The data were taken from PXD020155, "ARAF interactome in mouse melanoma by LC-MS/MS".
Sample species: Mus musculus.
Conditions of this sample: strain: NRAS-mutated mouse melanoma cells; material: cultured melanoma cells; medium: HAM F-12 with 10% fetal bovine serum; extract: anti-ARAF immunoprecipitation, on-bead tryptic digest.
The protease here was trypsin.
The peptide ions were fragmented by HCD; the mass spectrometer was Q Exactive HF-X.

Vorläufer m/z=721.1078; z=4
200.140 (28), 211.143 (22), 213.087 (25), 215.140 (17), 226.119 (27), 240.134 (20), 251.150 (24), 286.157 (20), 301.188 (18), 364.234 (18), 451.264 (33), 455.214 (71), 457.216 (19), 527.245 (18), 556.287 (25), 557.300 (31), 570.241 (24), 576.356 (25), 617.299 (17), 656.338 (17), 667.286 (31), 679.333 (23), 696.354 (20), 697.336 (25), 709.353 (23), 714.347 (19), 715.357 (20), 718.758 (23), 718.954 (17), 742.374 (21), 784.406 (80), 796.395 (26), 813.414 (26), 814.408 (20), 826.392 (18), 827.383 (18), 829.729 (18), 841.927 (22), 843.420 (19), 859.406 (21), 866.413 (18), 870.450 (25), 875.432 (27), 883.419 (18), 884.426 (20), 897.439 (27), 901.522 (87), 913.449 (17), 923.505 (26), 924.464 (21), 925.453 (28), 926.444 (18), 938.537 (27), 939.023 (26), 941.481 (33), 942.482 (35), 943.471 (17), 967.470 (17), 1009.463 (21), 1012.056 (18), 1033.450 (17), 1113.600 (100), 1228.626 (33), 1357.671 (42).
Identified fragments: y5 = 576.356, y8 +PEV = 901.522, y8++ = 451.264, y10 +PD = 1113.600, y10++ = 557.300, y11 +D = 1228.626, y12 +E = 1357.671, y12++ = 679.333, y14++ +PI = 784.406, y15++ +D = 841.927, b2 +VW = 286.157, b4 +GN = 457.216, b5 +V = 556.287, b7 +GT = 714.347, b8 +V = 813.414, b9 +E = 942.482, b7-H2O = 696.354, b7-NH3 = 697.336, b8-NH3 = 796.395, b9-H2O = 924.464, b9-NH3 = 925.453, AK internal = 200.140, PI internal = 211.143, DP internal = 213.087, DPIE internal = 455.214
Possible peptides:
1) VWGNVGTVEWADPIEDPDPEVMAKVK [99%]
Elemental formula: C130H197N31O41S
Calculated mass: 2880.4004 Da
Error: +0.6 ppm
Matched intensity: 52%
Precursor neutral mass: 2880.402 Da
Order not shown by the fragments: V1-W2, G3-N4, G6-T7, W10-A11, P13-I14, P17-D18, P19-V21, M22-K26